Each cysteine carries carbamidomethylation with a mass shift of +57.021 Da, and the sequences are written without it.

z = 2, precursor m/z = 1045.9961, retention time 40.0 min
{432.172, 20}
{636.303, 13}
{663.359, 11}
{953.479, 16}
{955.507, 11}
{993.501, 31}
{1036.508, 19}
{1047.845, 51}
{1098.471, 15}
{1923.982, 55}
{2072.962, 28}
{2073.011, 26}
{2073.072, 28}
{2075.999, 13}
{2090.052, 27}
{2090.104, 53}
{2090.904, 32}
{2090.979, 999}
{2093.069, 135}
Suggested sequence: STNEIDQ(deam)TAHPFIYYYK - weak; STNEIDQTAHPFIYYYK via the M+1 peak - very weak
Measured neutral mass: 2089.978 Da
Ions assigned (top candidate):
432.17,b4
636.30,y4
993.50,y7
1098.47,b10
2090.98,precursor

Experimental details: The sample was taken from Chryseobacterium nematophagum. The enzyme used for digestion was trypsin. Instrument for these spectra: timsTOF HT.